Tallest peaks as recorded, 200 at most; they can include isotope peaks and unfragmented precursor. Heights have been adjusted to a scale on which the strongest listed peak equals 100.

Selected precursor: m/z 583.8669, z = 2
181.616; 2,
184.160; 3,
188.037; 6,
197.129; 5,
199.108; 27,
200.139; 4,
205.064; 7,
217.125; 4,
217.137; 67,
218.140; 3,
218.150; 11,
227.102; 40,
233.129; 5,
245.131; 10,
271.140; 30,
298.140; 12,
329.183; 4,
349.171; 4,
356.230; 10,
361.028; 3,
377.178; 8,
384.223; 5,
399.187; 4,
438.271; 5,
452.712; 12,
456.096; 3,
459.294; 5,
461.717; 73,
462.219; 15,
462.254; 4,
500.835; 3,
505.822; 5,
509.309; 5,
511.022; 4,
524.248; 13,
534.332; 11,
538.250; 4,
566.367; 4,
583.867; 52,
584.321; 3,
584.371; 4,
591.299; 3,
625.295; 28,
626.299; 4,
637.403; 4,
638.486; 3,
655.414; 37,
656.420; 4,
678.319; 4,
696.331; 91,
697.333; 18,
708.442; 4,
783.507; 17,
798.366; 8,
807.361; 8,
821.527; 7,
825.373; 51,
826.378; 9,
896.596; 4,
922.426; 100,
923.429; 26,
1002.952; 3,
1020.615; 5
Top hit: VGNIKPVLQAK, probability 0.99
Theoretical neutral mass: 1165.7183 Da
Explained intensity: 23%
Bonds covered: 9 of 10
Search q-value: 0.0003
Species: Chlorobaculum tepidum
Order taken from the database: P6-V7
Ions assigned:
* 200.139 = y2-H2O
* 218.150 = y2
* 271.140 = b3
* 329.183 = y3-NH3
* 356.230 = a4
* 384.223 = b4
* 459.294 = y4
* 505.822 = y9^2+
* 534.332 = y10^2+
* 583.867 = prec^2+
* 584.371 = prec^2+ iso1
* 655.414 = y6
* 656.420 = y6 iso1
* 708.442 = b7
* 783.507 = y7
* 821.527 = b8
* 896.596 = y8
* 1020.615 = b10

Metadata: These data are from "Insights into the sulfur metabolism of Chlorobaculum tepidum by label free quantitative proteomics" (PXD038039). Source organism: Chlorobaculum tepidum TLS. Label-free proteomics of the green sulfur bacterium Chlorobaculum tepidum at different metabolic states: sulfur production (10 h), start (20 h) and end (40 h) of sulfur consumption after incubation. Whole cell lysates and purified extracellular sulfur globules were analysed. Sample conditions: material: whole cell lysate; time: 40 hours post incubation. Protease used: trypsin. Precursor fragmentation: HCD.